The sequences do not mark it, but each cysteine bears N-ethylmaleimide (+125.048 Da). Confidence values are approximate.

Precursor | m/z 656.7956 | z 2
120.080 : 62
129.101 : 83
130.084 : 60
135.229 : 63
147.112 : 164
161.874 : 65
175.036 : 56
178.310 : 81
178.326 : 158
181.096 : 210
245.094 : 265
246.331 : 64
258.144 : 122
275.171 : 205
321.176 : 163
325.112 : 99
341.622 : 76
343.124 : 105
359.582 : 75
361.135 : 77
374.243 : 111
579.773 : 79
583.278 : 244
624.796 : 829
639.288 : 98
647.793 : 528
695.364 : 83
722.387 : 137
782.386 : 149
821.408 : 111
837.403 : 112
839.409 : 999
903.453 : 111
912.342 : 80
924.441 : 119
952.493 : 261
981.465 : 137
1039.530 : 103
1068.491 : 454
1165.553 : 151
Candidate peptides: {"M[+15.9949]PSGSDSNFVQK": 0.99}
Modifications: oxidation on M1; Calculated monoisotopic mass: 1311.5765 Da; Mass error: +0.1 ppm; Share of listed intensity explained: 56%; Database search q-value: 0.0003; Observed mass: 1311.577 Da
Labelled peaks: 624.80 precursor-CH4SO 2+, 647.79 precursor-H2O 2+, 1068.49 y(10), 245.09 b(2), 583.28 y(11) 2+, 181.10 b(2)-CH4SO, 275.17 y(2), 147.11 y(1), 1165.55 y(11), 722.39 y(6), 981.47 y(9), 258.14 y(2)-NH3, 924.44 y(8), 837.40 y(7), 374.24 y(3), 129.10 y(1)-H2O, 120.08 imm. F, 130.08 y(1)-NH3
Likely also present: GDTSLGSTSSVSSK (2+, m/z 656.81): 321.18 y(3), 361.14 b(4), 782.39 y(8), 839.41 y(9), 952.49 y(10), 1039.53 y(11)

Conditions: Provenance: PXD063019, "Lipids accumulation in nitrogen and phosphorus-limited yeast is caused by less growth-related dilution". The study covers Yarrowia lipolytica and Rhodotorula toruloides. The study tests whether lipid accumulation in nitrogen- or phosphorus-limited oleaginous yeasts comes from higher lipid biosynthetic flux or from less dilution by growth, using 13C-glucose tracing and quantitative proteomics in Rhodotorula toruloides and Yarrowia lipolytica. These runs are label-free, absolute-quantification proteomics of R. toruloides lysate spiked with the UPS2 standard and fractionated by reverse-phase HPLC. Sample details: strain: IFO0880; material: cells; method: label-free data-dependent acquisition, Orbitrap Fusion Lumos. Enzyme: trypsin. The data were collected using HCD fragmentation.